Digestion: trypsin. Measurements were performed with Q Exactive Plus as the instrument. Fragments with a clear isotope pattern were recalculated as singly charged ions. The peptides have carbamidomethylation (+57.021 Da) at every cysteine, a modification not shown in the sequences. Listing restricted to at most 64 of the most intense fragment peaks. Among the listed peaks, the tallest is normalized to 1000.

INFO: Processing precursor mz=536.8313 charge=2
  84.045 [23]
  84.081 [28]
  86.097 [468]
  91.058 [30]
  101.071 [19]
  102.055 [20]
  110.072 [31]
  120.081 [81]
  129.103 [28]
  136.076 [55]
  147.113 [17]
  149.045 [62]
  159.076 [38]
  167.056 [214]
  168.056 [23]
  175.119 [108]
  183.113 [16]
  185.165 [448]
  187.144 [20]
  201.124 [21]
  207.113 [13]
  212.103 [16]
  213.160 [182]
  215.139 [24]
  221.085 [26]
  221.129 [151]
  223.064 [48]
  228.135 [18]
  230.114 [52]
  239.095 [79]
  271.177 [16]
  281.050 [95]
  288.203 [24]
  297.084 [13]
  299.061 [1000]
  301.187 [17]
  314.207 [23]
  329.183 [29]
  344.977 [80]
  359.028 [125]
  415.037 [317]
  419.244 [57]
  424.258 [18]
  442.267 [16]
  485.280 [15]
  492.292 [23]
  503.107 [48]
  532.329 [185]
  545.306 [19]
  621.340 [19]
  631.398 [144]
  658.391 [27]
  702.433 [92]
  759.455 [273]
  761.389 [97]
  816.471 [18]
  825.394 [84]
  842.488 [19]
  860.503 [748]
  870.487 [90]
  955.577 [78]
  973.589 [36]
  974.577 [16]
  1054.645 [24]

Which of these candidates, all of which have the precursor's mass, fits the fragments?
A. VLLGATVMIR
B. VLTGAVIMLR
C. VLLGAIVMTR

The answer is B.

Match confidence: 99%
Interpreted peaks: 86.10 imm L/I; 159.08 TG internal; 175.12 y1; 185.17 a2; 187.14 LT-CO internal; 212.10 TGA-H2O internal; 213.16 b2; 215.14 LT internal; 228.14 GAV internal; 230.11 TGA internal; 271.18 y2-NH3; 288.20 y2; 314.21 b3; 329.18 TGAV internal; 419.24 y3; 424.26 b5-H2O; 442.27 b5; 532.33 y4; 631.40 y5; 702.43 y6; 759.46 y7; 842.49 y8-H2O; 860.50 y8; 955.58 y9-H2O; 973.59 y9